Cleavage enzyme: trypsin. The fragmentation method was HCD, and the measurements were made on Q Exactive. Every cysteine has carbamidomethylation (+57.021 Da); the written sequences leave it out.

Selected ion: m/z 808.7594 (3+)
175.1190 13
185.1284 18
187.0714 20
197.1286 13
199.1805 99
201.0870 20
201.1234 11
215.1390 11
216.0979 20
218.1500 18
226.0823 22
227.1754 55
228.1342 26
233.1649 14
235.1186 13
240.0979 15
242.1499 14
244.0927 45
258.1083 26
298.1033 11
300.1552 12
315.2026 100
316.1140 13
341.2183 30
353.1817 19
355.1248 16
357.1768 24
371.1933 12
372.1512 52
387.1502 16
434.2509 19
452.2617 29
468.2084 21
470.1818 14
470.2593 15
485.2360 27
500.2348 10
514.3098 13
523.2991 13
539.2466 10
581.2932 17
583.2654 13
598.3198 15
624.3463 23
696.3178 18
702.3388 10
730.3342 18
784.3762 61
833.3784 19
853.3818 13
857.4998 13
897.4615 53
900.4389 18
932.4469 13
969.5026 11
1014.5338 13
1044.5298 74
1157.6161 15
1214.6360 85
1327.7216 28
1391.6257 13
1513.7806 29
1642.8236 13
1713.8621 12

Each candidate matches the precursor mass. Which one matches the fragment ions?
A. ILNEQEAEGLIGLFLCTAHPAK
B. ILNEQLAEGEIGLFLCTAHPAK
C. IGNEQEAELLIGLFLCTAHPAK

ILNEQLAEGEIGLFLCTAHPAK, listed as B. Matched b and y ions stand at 15 for A, 18 for B and 11 for C.

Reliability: confident
Fragment ions: 185.1284 (internal LA), 187.0714 (internal EG), 199.1805 (a2+), 201.0870 (internal AE), 201.1234 (y2-NH3+), 216.0979 (internal NE-CO), 218.1500 (y2+), 226.0823 (internal NE-H2O), 227.1754 (b2+), 228.1342 (internal LN), 235.1186 (internal HP), 240.0979 (internal EQ-H2O), 242.1499 (internal QL), 244.0927 (internal NE), 258.1083 (internal EQ), 298.1033 (internal EGE-H2O), 300.1552 (internal GEI), 315.2026 (y3+), 316.1140 (internal EGE), 341.2183 (b3+), 353.1817 (internal EQL-H2O), 357.1768 (internal LNE), 371.1933 (internal EQL), 372.1512 (internal NEQ), 387.1502 (internal AEGE), 434.2509 (y4-H2O+), 452.2617 (y4+), 470.1818 (internal CTAH), 470.2593 (b4+), 485.2360 (internal LNEQ), 523.2991 (y5+), 581.2932 (b5-NH3+), 598.3198 (b5+), 624.3463 (y6+), 784.3762 (y7+), 897.4615 (y8+), 1044.5298 (y9+), 1157.6161 (y10+), 1214.6360 (y11+), 1327.7216 (y12+), 1513.7806 (y14+), 1642.8236 (y15+), 1713.8621 (y16+)